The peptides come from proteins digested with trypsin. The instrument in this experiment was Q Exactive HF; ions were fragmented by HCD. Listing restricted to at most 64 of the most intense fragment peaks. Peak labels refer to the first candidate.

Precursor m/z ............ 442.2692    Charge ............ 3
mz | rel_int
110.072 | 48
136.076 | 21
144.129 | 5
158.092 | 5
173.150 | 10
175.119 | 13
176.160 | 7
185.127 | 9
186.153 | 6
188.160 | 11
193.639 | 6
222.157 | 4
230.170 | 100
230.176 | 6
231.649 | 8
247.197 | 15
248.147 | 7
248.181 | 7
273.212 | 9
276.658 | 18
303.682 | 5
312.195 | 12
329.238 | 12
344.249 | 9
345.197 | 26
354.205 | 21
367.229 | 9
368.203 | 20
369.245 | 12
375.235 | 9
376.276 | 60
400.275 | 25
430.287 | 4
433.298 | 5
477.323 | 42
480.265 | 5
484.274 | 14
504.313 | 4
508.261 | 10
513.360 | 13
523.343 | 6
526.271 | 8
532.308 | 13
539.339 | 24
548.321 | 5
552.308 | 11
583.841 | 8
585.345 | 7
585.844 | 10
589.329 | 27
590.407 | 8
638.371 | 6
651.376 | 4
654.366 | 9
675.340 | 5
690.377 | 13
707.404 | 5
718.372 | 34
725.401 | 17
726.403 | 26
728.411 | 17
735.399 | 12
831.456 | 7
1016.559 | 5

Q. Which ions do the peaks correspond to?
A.
m/z 136.076: imm. Y
m/z 193.639: b1++
m/z 230.170: whole tag
m/z 303.682: b3++
m/z 368.203: b4++
m/z 376.276: y1+
m/z 477.323: y2+
m/z 532.308: b2-NH3+
m/z 589.329: b3-NH3+
m/z 590.407: y3+
m/z 707.404: a4+
m/z 718.372: b4-NH3+
m/z 735.399: b4+
m/z 831.456: b5-NH3+

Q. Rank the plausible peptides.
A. [TMT6plex]-RYGELTK[TMT6plex] (good)

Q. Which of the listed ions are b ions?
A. b1, b3 and b4.

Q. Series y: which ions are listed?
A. y1, y2 and y3.

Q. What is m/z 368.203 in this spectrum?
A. It is b4++ at m/z 368.203: the first 4 residues (RYGE), charge 2+.